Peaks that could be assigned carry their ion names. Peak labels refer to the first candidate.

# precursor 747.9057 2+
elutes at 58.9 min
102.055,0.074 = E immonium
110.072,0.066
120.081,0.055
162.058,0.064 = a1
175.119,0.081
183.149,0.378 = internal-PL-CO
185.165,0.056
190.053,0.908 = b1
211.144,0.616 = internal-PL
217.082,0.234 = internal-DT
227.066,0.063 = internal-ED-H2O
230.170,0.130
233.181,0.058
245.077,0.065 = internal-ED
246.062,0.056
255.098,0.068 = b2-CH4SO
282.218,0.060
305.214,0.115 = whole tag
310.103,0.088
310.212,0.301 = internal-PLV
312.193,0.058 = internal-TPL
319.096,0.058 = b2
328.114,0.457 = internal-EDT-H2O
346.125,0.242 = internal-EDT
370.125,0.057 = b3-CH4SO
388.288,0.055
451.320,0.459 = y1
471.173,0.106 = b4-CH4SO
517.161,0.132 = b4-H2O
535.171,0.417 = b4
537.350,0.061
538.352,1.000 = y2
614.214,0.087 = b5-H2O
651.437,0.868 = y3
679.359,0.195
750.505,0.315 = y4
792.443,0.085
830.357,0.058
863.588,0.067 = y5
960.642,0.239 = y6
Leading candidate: [Acetyl]-M[Oxidation]EDTPLVISK[TMTpro] (secure)
Mods: acetylation on the N-terminus, oxidation on M1 and a TMTpro tag on K10
Elemental formula: C59[13C]7H112N12[15N]2O22S
Precursor error: -0.2 ppm
Explained intensity: 87%
Bond coverage: 8 of 9
Protein match: Proteasome assembly chaperone 3 (PSMG3, Q9BT73)
Residues: 1-10
Observed mass: 1493.797 Da
Residues the ladder does not order: D3-T4

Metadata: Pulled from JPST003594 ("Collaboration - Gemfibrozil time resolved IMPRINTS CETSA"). The biological material was derived from Homo sapiens. Experimental condition: strain: PC3; fraction: 5. Proteins were digested with trypsin. Spectra from Q Exactive, fragmentation method HCD.